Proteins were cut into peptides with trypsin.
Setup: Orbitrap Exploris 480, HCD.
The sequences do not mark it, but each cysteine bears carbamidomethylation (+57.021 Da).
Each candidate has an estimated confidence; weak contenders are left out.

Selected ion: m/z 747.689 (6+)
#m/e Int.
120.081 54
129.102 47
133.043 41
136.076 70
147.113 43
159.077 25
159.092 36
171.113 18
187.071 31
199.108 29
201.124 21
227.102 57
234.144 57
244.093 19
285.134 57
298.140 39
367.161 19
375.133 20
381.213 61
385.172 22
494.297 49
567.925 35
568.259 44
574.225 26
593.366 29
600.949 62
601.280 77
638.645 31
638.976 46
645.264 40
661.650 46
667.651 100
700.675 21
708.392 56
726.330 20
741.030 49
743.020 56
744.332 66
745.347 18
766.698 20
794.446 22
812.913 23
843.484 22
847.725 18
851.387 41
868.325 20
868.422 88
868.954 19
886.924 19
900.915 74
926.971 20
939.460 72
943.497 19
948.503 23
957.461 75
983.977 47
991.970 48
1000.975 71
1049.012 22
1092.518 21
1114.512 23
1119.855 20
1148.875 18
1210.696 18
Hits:
1) HFSSDAVPHPRFYCVLSPEASEDDLNRLDSVACDVLFSK at M+1 | likely
Precursor neutral mass: 4480.090 Da (M+1 peak)
Peak identities:
| m/z | ion |
|---|---|
| 120.081 | F immonium |
| 129.102 | y1-H2O |
| 133.043 | C(cam) immonium |
| 136.076 | Y immonium |
| 147.113 | y1 |
| 159.077 | int AS |
| 171.113 | int AV |
| 187.071 | int DA |
| 199.108 | int PE-CO |
| 201.124 | int LS |
| 227.102 | int PE |
| 234.144 | y2 |
| 285.134 | b2 |
| 298.140 | int PEA |
| 375.133 | int CDV |
| 381.213 | y3 |
| 385.172 | int SPEA |
| 494.297 | y4 |
| 567.925 | b14+++ |
| 568.259 | b14+++ iso1 |
| 574.225 | b5 |
| 593.366 | y5 |
| 600.949 | b15+++ |
| 601.280 | b15+++ iso1 |
| 638.645 | b16+++ |
| 638.976 | b16+++ iso1 |
| 645.264 | b6 |
| 667.651 | b17+++ |
| 708.392 | y6 |
| 743.020 | b19+++ |
| 744.332 | b7 |
| 766.698 | b20+++ |
| 851.387 | b14++ |
| 868.422 | y7 |
| 868.954 | y15++ |
| 900.915 | b15++ |
| 939.460 | y8 |
| 957.461 | b16++ |
| 983.977 | y17++ |
| 991.970 | b17-H2O++ |
| 1000.975 | b17++ |